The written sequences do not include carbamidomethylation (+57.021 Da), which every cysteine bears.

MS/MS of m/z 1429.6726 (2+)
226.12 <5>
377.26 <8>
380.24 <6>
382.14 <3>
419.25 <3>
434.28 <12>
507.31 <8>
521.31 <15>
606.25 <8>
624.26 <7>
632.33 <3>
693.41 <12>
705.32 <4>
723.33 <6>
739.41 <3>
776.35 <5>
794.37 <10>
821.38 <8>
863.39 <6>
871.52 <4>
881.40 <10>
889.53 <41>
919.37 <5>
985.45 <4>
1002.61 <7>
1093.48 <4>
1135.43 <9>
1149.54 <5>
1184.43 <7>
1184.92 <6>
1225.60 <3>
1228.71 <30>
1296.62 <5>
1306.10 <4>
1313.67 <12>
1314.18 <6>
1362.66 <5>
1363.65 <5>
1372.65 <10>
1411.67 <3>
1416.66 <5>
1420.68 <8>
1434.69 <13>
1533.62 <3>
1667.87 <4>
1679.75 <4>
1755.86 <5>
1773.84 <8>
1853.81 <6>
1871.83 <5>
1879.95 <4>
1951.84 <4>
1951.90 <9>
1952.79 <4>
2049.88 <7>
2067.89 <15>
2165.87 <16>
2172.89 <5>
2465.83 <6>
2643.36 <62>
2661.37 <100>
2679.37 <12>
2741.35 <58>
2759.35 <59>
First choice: EEHLDVASPDK(+4)AS(ph)S(ph)PELPVSVENIK(+4) (prob. 0.98)
PTMs: a SILAC label on K11, phosphorylation on S13, phosphorylation on S14 and a SILAC label on K25; Monoisotopic mass: 2857.3275 Da; Intensity explained: 26%; Bond coverage: 11 of 24; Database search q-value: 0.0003; Protein match: Lethal(3)malignant brain tumor-like protein 2 (L3MBTL2, Q969R5); Position in protein: 676-700; Species: Homo sapiens
What each peak is: 507.31: y4, 606.25: b5-H2O, 624.26: b5, 693.41: y6, 705.32: b6-H2O, 723.33: b6, 776.35: b7-H2O, 794.37: b7, 863.39: b8-H2O, 871.52: y8-H2O, 881.40: b8, 889.53: y8, 1002.61: y9, 1093.48: b10, 1225.60: b11, 1228.71: y11, 1420.68: prec-H2O++, 1667.87: y15-H3PO4, 1871.83: b17-H3PO4, 1879.95: y17-H3PO4, 1952.79: b17-NH3

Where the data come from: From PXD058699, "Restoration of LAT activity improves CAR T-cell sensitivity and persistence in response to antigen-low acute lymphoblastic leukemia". Sample organism: Homo sapiens. enzyme=trypsin. Source instrument: Q Exactive HF-X. Fragments with a clear isotope pattern were recalculated as singly charged ions.